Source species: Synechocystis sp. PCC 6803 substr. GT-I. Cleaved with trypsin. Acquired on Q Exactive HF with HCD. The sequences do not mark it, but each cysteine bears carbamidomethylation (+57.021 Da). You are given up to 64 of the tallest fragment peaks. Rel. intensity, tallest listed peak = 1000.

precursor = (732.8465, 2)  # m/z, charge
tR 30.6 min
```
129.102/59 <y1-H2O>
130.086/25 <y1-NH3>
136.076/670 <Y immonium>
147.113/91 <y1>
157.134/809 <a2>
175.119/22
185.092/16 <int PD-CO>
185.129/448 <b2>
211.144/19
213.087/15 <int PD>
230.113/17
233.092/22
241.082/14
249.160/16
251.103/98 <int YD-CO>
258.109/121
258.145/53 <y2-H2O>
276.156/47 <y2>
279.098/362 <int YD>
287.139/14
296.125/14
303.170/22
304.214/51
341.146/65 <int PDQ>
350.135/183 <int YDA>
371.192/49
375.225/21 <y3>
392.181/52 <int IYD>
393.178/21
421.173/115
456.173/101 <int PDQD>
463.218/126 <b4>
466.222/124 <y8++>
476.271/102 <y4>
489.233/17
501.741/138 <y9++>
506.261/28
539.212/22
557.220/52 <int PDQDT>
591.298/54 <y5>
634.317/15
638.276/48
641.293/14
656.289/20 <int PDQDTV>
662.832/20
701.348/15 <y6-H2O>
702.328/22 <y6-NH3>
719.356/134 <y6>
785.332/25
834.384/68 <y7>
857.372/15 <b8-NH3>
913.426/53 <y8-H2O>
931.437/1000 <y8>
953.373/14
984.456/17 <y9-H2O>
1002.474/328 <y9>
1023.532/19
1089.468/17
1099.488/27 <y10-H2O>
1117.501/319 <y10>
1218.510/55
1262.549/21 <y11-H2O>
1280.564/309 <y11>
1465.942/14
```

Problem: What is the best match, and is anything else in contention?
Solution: AIYDAPDQDTVEK (confidence 99%)

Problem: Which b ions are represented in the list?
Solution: b2 and b4.

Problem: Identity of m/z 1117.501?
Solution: The peak at m/z 1117.501 belongs to y10, i.e. the last 10 residues (DAPDQDTVEK), charge 1+.

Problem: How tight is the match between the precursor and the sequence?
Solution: The expected m/z is 732.8463, making the error +0.3 ppm.